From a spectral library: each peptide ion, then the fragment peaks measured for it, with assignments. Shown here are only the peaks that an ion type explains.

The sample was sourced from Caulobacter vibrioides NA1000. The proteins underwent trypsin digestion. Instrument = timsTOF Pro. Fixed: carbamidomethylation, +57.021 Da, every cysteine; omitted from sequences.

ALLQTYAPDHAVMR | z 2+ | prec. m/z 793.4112
  1585.815 (100) (precursor)
  896.440 (37) (y8)
  1059.506 (28) (y9)
  1401.691 (28) (y12)
  1288.610 (26) (y11)
  613.322 (23) (y5)
  1160.549 (20) (y10)
  242.150 (19) (LQ internal)
  527.314 (13) (b5)
  343.196 (10) (LQT internal)
  784.895 (10) (precursor-NH3++)
  298.210 (10) (b3)
  761.422 (8) (b7)
  580.782 (8) (y10++)
  509.310 (6) (b5-H2O)
  825.405 (5) (y7)
  336.154 (5) (TYA internal)
  1289.608 (4) (y11 isotope)
  690.380 (4) (b6)
  405.228 (4) (y3)
  572.271 (3) (y10-NH3++)
  673.350 (3) (b6-NH3)
  1271.578 (3) (y11-NH3)
  636.294 (3) (y11-NH3++)
  591.299 (3) (b11++)
  325.184 (2) (LQT-H2O internal)
  672.373 (2) (b6-H2O)
  521.250 (2) (y9-H2O++)
  743.410 (2) (b7-H2O)
Est. probability: 0.99